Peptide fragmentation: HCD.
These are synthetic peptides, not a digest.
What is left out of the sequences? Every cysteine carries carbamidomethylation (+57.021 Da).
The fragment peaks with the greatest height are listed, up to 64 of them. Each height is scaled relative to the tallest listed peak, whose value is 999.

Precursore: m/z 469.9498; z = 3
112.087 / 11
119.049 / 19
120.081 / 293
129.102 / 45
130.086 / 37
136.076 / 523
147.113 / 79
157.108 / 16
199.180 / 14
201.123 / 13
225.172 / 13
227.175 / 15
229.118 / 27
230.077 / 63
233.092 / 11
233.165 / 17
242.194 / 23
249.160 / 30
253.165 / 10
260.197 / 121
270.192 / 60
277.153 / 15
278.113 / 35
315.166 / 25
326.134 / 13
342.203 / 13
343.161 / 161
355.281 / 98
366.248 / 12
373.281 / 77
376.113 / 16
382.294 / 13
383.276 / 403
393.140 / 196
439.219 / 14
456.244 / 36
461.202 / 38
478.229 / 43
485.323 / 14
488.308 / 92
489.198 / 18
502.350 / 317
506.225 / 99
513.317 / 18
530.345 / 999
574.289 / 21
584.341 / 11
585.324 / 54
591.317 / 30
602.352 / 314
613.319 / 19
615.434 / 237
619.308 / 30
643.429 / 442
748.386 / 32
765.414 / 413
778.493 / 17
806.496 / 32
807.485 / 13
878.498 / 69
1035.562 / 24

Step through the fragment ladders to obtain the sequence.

Precursor record: m/z 469.9498 | charge 3+ | neutral mass 1406.828 Da.

y ions, from the C-terminus, starting at water plus a proton (19.018):
y1 147.113: +128.095 = K
y2 260.197: +113.084 = L/I
y3 373.281: +113.084 = L/I
y4 488.308: +115.027 = D
y5 602.352: +114.044 = N
y6 765.414: +163.062 = Y
y7 878.498: +113.084 = L/I
MH+ exceeds the last y ion by 529.34, corresponding to residues left unassigned

b series from the N-terminal end, starting value H+ (1.007):
b2 270.192: +269.185 = a gap consistent with L/I + R
b3 383.276: +113.084 = L/I
b4 530.345: +147.069 = F
b5 643.429: +113.084 = L/I
b6 806.496: +163.067 = Y
b8 1035.562: +229.066 = a gap consistent with D + N
Subtracting water and the last b ion from MH+: 354.26 = residues left unassigned

Together the steps give <269.185>LFLYNDLLK, with each open stretch written as its mass. L is written for L/I.

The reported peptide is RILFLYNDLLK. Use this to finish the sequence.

RI accounts for the 269.185 gap (calc. 269.185).
Total: 1406.829 Da calculated, 1406.828 Da from the precursor.

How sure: near certain, 99%
Annotated peaks: y1 147.113; y2 260.197; y3 373.281; y4 488.308; y5 602.352; y6 765.414; y7 878.498; b2 270.192; b3 383.276; b4 530.345; b5 643.429; b6 806.496; b8 1035.562; y1-H2O 129.102; y1-NH3 130.086; y5-H2O 584.341; y5-NH3 585.324; y6-NH3 748.386; b2-NH3 253.165; b3-NH3 366.248; b4-NH3 513.317; a2 242.194; a3 355.281; a4 502.350; a5 615.434; a6 778.493; int(IL-CO) 199.180; int(DL-CO) 201.123; int(IL) 227.175; int(DL) 229.118; int(ND) 230.077; int(LY-CO) 249.160; int(LY) 277.153; int(YN) 278.113; int(DLL) 342.203; int(NDL) 343.161; int(YND) 393.140; int(NDLL) 456.244; int(LYND) 506.225; immonium R-NH3 112.087; immonium F 120.081; immonium Y 136.076